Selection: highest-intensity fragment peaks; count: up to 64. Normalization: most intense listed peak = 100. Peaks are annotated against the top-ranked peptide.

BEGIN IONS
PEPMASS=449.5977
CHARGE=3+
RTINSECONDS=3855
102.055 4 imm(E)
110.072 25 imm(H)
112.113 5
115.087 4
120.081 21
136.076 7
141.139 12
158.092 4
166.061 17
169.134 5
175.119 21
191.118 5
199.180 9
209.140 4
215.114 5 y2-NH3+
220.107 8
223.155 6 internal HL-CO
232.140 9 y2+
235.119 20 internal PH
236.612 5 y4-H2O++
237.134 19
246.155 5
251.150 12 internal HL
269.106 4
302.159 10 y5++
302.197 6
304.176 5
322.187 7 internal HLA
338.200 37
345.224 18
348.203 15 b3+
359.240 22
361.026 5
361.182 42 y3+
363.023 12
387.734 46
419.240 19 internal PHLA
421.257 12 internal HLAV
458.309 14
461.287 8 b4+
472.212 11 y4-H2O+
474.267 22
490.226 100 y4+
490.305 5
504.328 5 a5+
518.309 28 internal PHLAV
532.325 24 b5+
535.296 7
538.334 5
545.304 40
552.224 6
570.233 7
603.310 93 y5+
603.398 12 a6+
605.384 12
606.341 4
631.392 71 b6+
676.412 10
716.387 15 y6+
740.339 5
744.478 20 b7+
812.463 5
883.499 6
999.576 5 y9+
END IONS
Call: IPHLAVIIEERG
Match confidence: firm, 99%
Modified residues: none
Molecular formula: C61H103N17O17
Calculated monoisotopic mass: 1345.7718 Da
Precursor error: -0.4 ppm
Bond coverage: 8 of 11
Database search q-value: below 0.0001
Taxon: Paracoccus denitrificans
Order not shown by the fragments: I1-H3, R11-G12
Further peaks fit a co-eluting peptide: HMAETVAFLVAR (3+, m/z 448.91): y1+ 175.119, y2+ 246.155, b2+ 269.106, y3+ 345.224, y4+ 458.309, b5+ 570.233, y6+ 676.412, b7+ 740.339

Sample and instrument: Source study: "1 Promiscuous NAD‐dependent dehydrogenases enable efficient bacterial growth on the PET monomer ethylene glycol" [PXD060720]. The biological source of the sample is Paracoccus denitrificans SD1. Experimental condition: material: cells. Proteins were cut into peptides with trypsin. MS2 spectra: HCD, acquired on Orbitrap Exploris 480.